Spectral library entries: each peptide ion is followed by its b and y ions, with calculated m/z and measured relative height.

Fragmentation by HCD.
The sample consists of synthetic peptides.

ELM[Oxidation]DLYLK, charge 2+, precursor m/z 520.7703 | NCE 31
-----
147.113 (832) y1
243.134 (116) b2
260.197 (653) y2
390.169 (21) b3
399.707 (221) y6^2+
423.260 (674) y3
456.249 (116) y7^2+
505.196 (21) b4
536.344 (295) y4
618.280 (11) b5
651.371 (1000) y5
798.407 (642) y6
911.491 (21) y7
-----

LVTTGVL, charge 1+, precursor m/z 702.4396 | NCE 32
-----
132.102 (60) y1
213.160 (881) b2
231.170 (250) y2
288.192 (119) y3
314.207 (381) b3
389.239 (274) y4
472.277 (1000) b5
490.287 (250) y5
571.345 (310) b6
-----

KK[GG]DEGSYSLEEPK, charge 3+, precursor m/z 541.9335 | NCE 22
-----
147.113 (10) y1
244.166 (190) y2
308.171 (70) y5^2+
336.669 (30) b5^2+
351.687 (150) y6^2+
373.208 (60) y3
380.185 (190) b6^2+
433.219 (310) y7^2+
461.717 (270) b7^2+
476.735 (40) y8^2+
486.267 (20) b3
502.251 (430) y4
505.233 (320) b8^2+
561.775 (120) b9^2+
615.335 (480) y5
626.296 (80) b10^2+
672.331 (100) b5
690.818 (90) b11^2+
702.367 (1000) y6
739.344 (10) b12^2+
748.349 (10) y12^2+
759.363 (420) b6
865.430 (260) y7
922.427 (160) b7
952.462 (30) y8
1009.458 (70) b8
-----